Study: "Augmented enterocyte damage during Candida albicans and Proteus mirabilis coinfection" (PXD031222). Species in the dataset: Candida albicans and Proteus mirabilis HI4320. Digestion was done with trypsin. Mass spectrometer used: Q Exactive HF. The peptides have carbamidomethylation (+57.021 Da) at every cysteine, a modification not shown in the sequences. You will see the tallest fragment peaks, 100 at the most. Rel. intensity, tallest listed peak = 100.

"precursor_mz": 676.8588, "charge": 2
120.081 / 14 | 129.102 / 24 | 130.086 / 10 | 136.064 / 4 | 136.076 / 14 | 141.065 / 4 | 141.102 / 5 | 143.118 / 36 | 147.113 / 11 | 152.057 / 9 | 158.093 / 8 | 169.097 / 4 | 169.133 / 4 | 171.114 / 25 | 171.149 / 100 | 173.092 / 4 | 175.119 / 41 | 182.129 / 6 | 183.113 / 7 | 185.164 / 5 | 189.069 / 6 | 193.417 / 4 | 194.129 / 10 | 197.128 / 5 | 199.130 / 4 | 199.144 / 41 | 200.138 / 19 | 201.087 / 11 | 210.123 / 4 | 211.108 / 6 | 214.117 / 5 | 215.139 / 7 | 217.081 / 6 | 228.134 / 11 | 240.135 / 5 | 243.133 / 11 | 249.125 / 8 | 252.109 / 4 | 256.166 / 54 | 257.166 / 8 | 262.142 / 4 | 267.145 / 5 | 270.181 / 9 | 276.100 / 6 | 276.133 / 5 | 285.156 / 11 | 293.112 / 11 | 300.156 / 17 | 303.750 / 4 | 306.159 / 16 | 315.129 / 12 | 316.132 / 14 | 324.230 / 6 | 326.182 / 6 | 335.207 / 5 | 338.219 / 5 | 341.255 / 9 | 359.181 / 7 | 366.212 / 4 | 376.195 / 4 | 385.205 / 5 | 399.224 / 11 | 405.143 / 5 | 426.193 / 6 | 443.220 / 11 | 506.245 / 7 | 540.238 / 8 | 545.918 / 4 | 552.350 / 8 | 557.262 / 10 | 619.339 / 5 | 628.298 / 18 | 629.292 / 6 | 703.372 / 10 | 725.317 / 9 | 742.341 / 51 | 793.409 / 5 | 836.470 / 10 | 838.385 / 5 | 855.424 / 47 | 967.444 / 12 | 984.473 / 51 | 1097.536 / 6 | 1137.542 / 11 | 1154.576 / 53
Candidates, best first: {"VVGLEINANHMR": 0.99}
Molecular formula: C57H97N19O17S
Precursor error: -0.0 ppm
Explained intensity: 64%
Bond coverage: 10 of 11
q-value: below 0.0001
Protein: Thioesterase (PMI1418, B4EX53)
Protein positions: 80-91
Order not fixed by the main ion series: none
Assignments:
171.149  a2
256.166  b3
1154.576  y10
742.341  y6
984.473  y8
855.424  y7
175.119  y1
199.144  b2
143.118  GL-CO internal
171.114  GL internal
200.138  IN-CO internal
628.298  y5
300.156  GLE internal
306.159  y2
967.444  y8-NH3
243.133  LE internal
1137.542  y10-NH3
399.224  VGLE internal
228.134  IN internal
443.220  y3
557.262  y4
725.317  y6-NH3
270.181  VGL internal
158.093  y1-NH3
540.238  y4-NH3
215.139  LE-CO internal
426.193  y3-NH3
252.109  NH internal